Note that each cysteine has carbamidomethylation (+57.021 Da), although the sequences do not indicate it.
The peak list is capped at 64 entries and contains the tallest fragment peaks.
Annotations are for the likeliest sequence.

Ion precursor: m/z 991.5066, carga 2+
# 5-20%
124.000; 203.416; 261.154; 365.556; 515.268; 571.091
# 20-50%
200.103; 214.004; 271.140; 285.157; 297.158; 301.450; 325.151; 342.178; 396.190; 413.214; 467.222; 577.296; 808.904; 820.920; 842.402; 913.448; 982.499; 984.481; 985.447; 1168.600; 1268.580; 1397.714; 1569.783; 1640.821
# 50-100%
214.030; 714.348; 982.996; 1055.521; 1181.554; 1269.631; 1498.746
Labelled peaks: 200.103 is b2, 261.154 is y2, 271.140 is b3, 285.157 is internal AAAA, 325.151 is b4-NH3, 342.178 is b4, 396.190 is b5-NH3, 413.214 is b5, 467.222 is b6-NH3, 577.296 is y6, 714.348 is y7, 808.904 is b18-H2O(2+), 820.920 is y17(2+), 842.402 is y8, 913.448 is y9, 982.499 is p-H2O(2+), 982.996 is p-NH3(2+), 984.481 is y10, 1055.521 is y11, 1168.600 is y12, 1269.631 is y13, 1397.714 is y14, 1498.746 is y15, 1569.783 is y16, 1640.821 is y17
Interpretation: QAAAAATQTIAAAQHAASSNK
Confidence in the match: 0.99
Modifications: none
Bonds covered: 15 of 20
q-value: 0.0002
Protein match: Talin-1 isoform X1 (tln1, A0A8M2B1K5)

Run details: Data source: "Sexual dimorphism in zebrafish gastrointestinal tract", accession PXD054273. The analysed material came from Danio rerio. The sample: material: gastrointestinal tract. Peptides were generated by digestion with trypsin. The spectra come from Q Exactive HF, and fragmentation was by HCD.